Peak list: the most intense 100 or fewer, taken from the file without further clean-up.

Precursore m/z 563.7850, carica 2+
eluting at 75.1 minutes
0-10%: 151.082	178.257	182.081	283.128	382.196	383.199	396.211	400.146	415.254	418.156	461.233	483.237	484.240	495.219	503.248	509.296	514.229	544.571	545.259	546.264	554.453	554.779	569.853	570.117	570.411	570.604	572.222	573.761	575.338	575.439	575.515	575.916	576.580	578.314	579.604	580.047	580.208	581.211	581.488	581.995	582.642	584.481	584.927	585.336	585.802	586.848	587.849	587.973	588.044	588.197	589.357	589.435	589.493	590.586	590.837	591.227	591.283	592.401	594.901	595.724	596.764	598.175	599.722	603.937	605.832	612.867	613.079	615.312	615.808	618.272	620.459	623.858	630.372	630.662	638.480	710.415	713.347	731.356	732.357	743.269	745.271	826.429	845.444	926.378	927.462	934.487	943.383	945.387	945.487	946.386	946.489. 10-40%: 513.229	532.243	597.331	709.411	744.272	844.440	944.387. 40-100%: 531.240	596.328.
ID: SSDGAISLLTY
Confidence in the match: 0.99
Modified residues: none
Monoisotopic mass: 1125.5554 Da
Error: +0.1 ppm
Protein: Protein SEC13 homolog (SEC13, P55735)
Species: Homo sapiens
Neutral mass: 1125.555 Da
Residues the ladder does not order: S1-A5
Fragment ions: 182.081 = y1, 283.128 = y2, 396.211 = y3, 400.146 = b5-H2O, 415.254 = internal SLLT, 418.156 = b5, 503.248 = a6, 509.296 = y4, 513.229 = b6-H2O, 514.229 = b6-H2O iso1, 531.240 = b6, 532.243 = b6 iso1, 554.779 = parent-H2O++, 578.314 = y5-H2O, 596.328 = y5, 597.331 = y5 iso1, 618.272 = b7, 709.411 = y6, 710.415 = y6 iso1, 713.347 = b8-H2O, 731.356 = b8, 732.357 = b8 iso1, 826.429 = b9-H2O, 844.440 = b9, 845.444 = b9 iso1, 934.487 = y9-H2O, 945.487 = b10, 946.489 = b10 iso1
Probably co-isolated: FADDMYSLY [z=2] - 382.196 = y3, 545.259 = y4, 580.208 = b5, 743.269 = b6, 943.383 = b8

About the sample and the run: Sample: Homo sapiens. Sample details: material: brain tumor tissue; clinical group: medulloblastoma; extract: HLA class I immunoprecipitation (W6/32). Protease: none. These are CID spectra acquired on Orbitrap Fusion Lumos.